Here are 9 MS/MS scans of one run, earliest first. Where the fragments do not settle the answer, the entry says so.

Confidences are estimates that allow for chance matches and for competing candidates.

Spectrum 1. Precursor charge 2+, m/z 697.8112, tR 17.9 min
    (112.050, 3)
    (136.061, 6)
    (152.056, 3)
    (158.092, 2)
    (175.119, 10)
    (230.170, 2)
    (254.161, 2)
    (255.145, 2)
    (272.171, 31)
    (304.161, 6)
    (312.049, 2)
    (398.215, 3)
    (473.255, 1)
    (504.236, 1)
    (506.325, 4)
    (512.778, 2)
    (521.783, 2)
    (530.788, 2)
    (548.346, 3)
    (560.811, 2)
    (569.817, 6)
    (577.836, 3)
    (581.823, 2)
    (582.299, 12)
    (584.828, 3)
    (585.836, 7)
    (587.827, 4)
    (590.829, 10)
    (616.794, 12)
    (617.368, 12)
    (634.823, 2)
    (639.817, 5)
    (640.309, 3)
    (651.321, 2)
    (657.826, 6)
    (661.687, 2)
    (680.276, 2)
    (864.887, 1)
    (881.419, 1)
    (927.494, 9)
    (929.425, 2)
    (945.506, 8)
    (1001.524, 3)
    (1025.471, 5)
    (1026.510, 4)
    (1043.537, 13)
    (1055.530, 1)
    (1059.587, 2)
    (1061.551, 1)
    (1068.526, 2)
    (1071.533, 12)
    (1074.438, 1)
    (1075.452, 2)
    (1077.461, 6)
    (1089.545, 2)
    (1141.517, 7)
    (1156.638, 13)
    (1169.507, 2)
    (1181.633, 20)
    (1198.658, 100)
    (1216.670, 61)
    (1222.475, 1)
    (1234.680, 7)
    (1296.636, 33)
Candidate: (tmtpro)-SRS(ph)GPSS(ph)PR
Confidence: very likely, 85%
Other contenders: (tmtpro)-S(ph)RSGPSS(ph)PR (long shot, 5%); (tmtpro)-SRS(ph)GPS(ph)SPR (long shot, 5%)
The doubt is over which residue is modified.
Modified residues: a TMTpro tag on the N-terminus, phosphorylation on S3 and phosphorylation on S7
Backbone bonds with an ion: 4 of 8
Species: Mus musculus
Peaks accounted for under the best match: y2 at 272.171, b3-H3PO4 at 617.368, y6-H3PO4 at 582.299, y1 at 175.119, b7-H3PO4 at 1025.471, b2 at 548.346, y2-H2O at 254.161, y2-NH3 at 255.145, y1-NH3 at 158.092, y6 at 680.276

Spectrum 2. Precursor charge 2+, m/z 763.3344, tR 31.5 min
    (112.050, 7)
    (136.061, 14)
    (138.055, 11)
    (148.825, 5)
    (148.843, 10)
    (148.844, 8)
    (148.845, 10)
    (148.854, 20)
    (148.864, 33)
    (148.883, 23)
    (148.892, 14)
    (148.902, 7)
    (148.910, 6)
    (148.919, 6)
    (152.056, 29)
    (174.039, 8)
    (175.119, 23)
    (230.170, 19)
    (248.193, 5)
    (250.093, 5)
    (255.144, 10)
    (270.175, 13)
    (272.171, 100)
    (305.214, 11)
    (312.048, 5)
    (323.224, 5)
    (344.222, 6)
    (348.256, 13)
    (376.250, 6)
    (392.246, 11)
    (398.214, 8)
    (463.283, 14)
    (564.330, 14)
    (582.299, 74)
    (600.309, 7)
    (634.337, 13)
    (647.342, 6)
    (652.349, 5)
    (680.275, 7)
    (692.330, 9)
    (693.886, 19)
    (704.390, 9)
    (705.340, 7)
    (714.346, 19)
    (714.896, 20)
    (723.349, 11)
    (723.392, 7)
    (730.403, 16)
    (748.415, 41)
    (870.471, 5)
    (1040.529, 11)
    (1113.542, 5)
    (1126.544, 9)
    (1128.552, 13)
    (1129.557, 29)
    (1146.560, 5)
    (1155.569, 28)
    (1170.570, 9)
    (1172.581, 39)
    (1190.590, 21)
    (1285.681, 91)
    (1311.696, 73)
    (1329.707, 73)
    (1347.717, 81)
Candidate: (tmtpro)-SATTT(ph)PSGS(ph)PR
Confidence: very likely, 90%
Other contenders: (tmtpro)-SATT(ph)TPSGS(ph)PR (long shot, 10%)
The doubt is over which residue is modified.
Modified residues: a TMTpro tag on the N-terminus, phosphorylation on T5 and phosphorylation on S9
Backbone bonds with an ion: 6 of 10
Species: Mus musculus
Peaks accounted for under the best match: y2 at 272.171, y6-H3PO4 at 582.299, b5-H3PO4 at 748.415, y1 at 175.119, precursor-H3PO4^2 at 714.346, b2 at 463.283, b3 at 564.330, intact tag at 305.214, b1 at 392.246, y2-NH3 at 255.144, y4-H3PO4 at 398.214, y6 at 680.275

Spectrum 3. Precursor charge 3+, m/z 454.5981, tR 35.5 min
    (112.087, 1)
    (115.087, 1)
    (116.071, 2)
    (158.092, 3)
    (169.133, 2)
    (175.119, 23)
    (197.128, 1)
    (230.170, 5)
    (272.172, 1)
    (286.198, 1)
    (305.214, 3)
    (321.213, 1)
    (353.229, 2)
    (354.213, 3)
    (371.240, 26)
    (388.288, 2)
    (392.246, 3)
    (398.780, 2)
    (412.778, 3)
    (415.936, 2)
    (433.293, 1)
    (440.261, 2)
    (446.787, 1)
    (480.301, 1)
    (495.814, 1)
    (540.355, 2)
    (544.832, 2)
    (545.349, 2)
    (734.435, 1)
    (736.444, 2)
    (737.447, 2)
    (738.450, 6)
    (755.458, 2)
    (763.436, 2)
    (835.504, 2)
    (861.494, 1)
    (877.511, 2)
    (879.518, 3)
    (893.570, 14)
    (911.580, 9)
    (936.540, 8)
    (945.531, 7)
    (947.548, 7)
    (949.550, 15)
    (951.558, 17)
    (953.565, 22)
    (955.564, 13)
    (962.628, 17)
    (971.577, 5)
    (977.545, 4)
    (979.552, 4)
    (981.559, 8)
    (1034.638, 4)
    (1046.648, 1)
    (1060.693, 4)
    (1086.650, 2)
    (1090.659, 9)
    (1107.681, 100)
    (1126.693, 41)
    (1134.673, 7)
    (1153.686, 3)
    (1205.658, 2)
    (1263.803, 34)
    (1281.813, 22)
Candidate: no reliable match

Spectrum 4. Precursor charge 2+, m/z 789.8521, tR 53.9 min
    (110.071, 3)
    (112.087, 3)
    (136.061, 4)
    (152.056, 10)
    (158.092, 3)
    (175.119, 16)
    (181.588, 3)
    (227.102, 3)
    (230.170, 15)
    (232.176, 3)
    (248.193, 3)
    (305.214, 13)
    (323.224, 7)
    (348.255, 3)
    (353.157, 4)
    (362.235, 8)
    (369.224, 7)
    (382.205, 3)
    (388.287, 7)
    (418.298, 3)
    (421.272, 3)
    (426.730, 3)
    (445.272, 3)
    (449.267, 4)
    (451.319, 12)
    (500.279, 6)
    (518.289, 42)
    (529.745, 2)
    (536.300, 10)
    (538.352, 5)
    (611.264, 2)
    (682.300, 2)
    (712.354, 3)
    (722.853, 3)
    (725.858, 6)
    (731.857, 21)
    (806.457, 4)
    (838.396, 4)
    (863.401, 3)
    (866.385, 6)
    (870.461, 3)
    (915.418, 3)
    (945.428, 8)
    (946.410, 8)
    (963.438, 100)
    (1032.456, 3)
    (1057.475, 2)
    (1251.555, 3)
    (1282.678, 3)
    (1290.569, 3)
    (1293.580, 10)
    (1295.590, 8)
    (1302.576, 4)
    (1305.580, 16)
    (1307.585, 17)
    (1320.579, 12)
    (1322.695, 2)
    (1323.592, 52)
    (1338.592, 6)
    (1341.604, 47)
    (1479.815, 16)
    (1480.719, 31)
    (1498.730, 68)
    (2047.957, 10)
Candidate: (tmtpro)-GSS(ph)PPSAMMSSR
Confidence: near certain, 99%
Modified residues: a TMTpro tag on the N-terminus and phosphorylation on S3
Backbone bonds with an ion: 7 of 11
Species: Mus musculus
Peaks accounted for: y9 at 963.438, b3-H3PO4 at 518.289, y1 at 175.119, intact tag at 305.214, y9-H2O at 945.428, b1 at 362.235, y9-NH3 at 946.410, y8 at 866.385, b2 at 449.267, y1-NH3 at 158.092, immonium R-NH3 at 112.087, b7-H3PO4 at 870.461, y10-H3PO4 at 1032.456, a2 at 421.272, y6 at 682.300, y5 at 611.264

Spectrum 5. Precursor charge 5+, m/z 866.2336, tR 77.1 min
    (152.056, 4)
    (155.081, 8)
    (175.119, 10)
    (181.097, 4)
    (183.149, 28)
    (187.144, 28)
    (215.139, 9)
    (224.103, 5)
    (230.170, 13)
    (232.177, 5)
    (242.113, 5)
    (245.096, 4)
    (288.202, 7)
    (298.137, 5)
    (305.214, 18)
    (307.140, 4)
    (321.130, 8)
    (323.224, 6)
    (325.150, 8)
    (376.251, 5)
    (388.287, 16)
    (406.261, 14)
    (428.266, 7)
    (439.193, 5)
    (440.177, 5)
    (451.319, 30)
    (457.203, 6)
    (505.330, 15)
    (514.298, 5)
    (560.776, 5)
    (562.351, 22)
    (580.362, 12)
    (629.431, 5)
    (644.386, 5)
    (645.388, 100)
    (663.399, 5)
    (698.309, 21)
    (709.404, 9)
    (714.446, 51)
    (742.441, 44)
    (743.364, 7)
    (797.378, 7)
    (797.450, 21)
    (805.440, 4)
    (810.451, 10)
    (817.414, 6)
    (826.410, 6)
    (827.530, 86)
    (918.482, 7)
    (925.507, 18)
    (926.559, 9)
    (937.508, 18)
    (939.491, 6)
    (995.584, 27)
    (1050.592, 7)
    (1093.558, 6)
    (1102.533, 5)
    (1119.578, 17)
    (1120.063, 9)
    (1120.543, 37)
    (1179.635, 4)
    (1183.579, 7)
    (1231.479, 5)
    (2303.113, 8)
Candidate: (tmtpro)-TVGT(ph)PIASVPGSTNTGTVPGSEK(tmtpro)DSDPM(ox)ETEEK(tmtpro)
Confidence: very likely, 90%
Modified residues: a TMTpro tag on the N-terminus, phosphorylation on T4, a TMTpro tag on K23, oxidation on M28 and a TMTpro tag on K33
Backbone bonds with an ion: 11 of 32
Species: Mus musculus
Peaks accounted for: b4-H3PO4 at 645.388, b5-H3PO4 at 742.441, y1 at 451.319, b3 at 562.351, intact tag at 305.214, y7-CH4SO at 1119.578, b2 at 505.330, b1 at 406.261, y2 at 580.362, y4 at 810.451, b7-H3PO4 at 926.559, y3 at 709.404, y15 at 2303.113, b4 at 743.364, y7 at 1183.579, internal-PGSEK(tmtpro)D at 918.482, internal-PGSTN at 457.203, b8-H2O at 1093.558, y5 at 939.491, internal-PGS at 242.113, internal-PGS-H2O at 224.103

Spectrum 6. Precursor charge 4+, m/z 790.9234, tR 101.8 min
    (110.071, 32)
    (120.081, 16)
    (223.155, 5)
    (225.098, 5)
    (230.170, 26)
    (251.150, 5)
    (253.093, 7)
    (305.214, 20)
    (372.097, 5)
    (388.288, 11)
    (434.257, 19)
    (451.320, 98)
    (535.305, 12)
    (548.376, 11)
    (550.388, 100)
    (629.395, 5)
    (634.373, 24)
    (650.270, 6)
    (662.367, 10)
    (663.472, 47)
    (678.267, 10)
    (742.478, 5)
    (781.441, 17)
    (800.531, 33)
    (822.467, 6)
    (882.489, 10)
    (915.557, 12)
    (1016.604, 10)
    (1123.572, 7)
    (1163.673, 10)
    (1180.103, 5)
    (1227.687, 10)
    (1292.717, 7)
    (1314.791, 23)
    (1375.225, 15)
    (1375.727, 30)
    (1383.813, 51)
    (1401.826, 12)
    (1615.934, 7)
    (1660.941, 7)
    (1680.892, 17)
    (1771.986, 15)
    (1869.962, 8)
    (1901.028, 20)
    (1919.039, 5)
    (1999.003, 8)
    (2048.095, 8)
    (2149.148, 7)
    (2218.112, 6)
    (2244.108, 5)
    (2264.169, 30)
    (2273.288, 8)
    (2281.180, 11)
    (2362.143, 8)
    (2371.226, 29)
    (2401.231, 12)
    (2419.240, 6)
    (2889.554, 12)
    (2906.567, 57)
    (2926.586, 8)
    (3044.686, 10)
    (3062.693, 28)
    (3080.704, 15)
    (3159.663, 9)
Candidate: no peptide assigned

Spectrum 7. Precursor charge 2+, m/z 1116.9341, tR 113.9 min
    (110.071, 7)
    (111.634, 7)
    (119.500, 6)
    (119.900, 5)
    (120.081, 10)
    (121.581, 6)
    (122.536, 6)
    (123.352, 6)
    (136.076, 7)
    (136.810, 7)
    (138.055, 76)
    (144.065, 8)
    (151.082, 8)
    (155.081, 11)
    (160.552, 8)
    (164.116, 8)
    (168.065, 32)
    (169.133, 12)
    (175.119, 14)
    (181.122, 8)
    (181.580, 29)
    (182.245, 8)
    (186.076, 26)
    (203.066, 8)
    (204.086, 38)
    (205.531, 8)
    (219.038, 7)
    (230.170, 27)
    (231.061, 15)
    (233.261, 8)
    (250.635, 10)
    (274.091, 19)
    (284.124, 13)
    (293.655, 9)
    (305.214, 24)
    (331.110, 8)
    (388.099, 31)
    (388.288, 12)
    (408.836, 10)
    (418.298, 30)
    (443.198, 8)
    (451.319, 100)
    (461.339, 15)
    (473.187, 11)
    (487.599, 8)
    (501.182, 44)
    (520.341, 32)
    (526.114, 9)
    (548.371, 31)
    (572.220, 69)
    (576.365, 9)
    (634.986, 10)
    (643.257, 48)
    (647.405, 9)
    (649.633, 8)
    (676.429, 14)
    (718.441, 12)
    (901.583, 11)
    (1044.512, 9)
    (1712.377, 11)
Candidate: (ac)-EEAEGS(ph)PEET(ph)QDFMK(tmtpro)
Confidence: long shot, 30%
Peaks accounted for: y1 at 451.319, b4 at 501.182, intact tag at 305.214, a4 at 473.187, immonium F at 120.081, a1 at 144.065

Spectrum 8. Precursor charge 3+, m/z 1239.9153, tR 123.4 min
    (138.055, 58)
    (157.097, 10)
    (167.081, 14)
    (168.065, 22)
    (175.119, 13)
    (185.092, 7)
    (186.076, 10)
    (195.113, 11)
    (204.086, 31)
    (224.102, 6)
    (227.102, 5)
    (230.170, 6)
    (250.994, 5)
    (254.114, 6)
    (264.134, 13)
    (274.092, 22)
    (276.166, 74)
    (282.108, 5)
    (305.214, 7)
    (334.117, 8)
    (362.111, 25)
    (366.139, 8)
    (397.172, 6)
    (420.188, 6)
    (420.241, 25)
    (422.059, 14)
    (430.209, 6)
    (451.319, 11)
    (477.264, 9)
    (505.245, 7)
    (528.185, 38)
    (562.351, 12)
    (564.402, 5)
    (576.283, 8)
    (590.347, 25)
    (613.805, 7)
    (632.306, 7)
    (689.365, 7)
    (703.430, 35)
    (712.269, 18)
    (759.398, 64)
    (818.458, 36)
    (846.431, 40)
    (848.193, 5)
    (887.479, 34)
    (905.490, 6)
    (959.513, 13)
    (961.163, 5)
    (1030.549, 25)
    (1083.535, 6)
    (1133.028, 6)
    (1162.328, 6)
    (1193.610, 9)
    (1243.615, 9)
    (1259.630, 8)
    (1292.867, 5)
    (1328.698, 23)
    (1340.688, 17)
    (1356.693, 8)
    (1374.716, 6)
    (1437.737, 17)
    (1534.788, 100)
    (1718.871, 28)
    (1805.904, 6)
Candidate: (tmtpro)-DGLLDSPDS(ph)GLPPS(ph)PSPSPPFYALSPGTLDTR
Confidence: toss-up, 45%
Other contenders: (tmtpro)-DGLLDSPDS(ph)GLPPSPS(ph)PSPPFYALSPGTLDTR (long shot, 20%); (tmtpro)-DGLLDS(ph)PDSGLPPS(ph)PSPSPPFYALSPGTLDTR (long shot, 10%); (tmtpro)-DGLLDSPDSGLPPS(ph)PS(ph)PSPPFYALSPGTLDTR (long shot, 10%)
The doubt is over which residue is modified.
Species: Mus musculus
Peaks accounted for under the best match: y14 at 1534.788, y2 at 276.166, y7 at 759.398, y8 at 846.431, b5 at 818.458, b4 at 703.430, b6-H2O at 887.479, y16 at 1718.871, b1 at 420.241, internal-PPS(ph) at 362.111, y10 at 1030.549, b3 at 590.347, y13 at 1437.737, y12 at 1340.688, internal-SP-H2O at 167.081, y9 at 959.513, y1 at 175.119, a3 at 562.351, internal-PP at 195.113, internal-SP-CO at 157.097, y11 at 1193.610, b10-H3PO4 at 1243.615, b2 at 477.264, b11-H3PO4 at 1356.693, internal-PPFYA at 576.283, internal-PPFY at 505.245, internal-PPFYAL at 689.365, internal-SP at 185.092, intact tag at 305.214, b6 at 905.490, y17 at 1805.904

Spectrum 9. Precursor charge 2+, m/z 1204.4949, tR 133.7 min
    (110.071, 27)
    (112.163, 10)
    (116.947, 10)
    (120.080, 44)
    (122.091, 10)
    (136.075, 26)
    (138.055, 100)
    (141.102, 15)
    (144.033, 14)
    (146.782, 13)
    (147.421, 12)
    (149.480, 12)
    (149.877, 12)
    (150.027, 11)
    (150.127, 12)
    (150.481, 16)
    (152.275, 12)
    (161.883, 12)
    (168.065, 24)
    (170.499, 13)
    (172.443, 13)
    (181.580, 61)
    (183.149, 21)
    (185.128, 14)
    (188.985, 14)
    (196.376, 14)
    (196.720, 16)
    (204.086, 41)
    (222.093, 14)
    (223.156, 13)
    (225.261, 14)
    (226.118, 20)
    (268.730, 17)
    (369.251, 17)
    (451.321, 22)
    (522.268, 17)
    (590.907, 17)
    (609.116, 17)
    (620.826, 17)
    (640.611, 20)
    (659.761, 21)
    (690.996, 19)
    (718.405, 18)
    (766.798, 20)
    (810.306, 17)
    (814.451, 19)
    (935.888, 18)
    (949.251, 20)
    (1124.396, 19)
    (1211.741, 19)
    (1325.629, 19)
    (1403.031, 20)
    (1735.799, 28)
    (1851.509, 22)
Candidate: unassigned

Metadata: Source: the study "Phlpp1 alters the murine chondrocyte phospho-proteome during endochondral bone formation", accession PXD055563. The sample was sourced from Mus musculus. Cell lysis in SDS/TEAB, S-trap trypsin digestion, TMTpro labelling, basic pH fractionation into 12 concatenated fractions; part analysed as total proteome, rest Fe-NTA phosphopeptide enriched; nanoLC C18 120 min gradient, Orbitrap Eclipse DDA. Sample details: material: chondrocytes; extract: phosphopeptide enriched (Fe-NTA); fraction: 04. Digestion: trypsin.